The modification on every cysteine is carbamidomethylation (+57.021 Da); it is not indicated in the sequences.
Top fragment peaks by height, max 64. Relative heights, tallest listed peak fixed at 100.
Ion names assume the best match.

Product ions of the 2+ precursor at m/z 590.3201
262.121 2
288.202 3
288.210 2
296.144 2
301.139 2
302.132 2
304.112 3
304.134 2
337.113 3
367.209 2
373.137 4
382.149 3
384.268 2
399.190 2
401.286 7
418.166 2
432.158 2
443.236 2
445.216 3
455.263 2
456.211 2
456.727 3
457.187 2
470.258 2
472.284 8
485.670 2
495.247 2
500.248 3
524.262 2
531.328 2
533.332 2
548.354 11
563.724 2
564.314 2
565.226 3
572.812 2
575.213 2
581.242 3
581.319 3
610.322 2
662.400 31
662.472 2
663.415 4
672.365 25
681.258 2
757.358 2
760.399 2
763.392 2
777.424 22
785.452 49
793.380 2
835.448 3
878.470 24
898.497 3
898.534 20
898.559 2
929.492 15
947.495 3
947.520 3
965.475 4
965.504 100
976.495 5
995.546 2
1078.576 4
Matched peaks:
288.202,y2
304.112,internal STD
401.286,y3
531.328,y4-NH3
548.354,y4
581.319,precursor-H2O++
662.400,y5
760.399,y6-NH3
777.424,y6
878.470,y7
947.495,y8-H2O
965.504,y8
1078.576,y9
Best candidate: TLSTDNFLIR, probability 99%
PTMs: none | Formula: C52H86N14O17 | Theoretical neutral mass: 1178.6295 Da | Share of listed intensity explained: 48% | From protein: Cell wall alpha-1,3-glucan synthase ags1 (ags1, Q9USK8) | Protein positions: 832-841 | Species: Schizosaccharomyces pombe | Measured neutral mass: 1178.626 Da | Order not shown by the fragments: I9-R10

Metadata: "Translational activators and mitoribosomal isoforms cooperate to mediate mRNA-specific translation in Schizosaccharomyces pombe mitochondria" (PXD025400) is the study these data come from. Organism: Schizosaccharomyces pombe 927. The sample: material: mitochondria; extract: anti-cMyc immunoprecipitate. Protease for the digest: trypsin. Which instrument? timsTOF Pro.